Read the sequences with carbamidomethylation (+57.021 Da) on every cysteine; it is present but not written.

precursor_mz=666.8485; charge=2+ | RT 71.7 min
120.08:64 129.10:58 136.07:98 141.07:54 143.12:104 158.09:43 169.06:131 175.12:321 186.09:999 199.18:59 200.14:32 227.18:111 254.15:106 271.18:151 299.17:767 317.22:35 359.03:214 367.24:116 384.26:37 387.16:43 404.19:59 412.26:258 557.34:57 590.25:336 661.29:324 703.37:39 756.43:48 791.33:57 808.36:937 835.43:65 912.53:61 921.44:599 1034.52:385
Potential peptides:
  ANILIFAGENDR | 0.99
Modifications: none
Chemical formula: C58H93N17O19
Share of listed intensity explained: 84%
Cleavages seen: 8 of 11
Source protein: Dienelactone hydrolase family protein (IGS65_000375, A0AAX1K3P4)
Location: 255-266
Organism: Streptococcus mutans
Measured neutral mass: 1331.682 Da
Stretches of unproven order: A1-N2, G8-E9, N10-D11
Explained peaks: 175.12 = y1; 404.19 = y3; 590.25 = y5; 661.29 = y6; 808.36 = y7; 921.44 = y8; 1034.52 = y9; 186.09 = b2; 299.17 = b3; 412.26 = b4; 387.16 = y3-NH3; 791.33 = y7-NH3; 169.06 = b2-NH3; 158.09 = a2; 271.18 = a3; 384.26 = a4; 199.18 = int(IL-CO); 227.18 = int(IL); 120.08 = F immonium

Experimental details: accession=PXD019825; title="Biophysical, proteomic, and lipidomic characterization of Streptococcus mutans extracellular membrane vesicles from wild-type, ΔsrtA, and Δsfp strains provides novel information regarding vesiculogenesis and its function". Taxonomy: Streptococcus mutans serotype C. The sample: material: cytoplasmic membrane; medium: Terleckyj defined medium; genotype: sfp deletion. Protease for the digest: trypsin. Instrument = Q Exactive HF.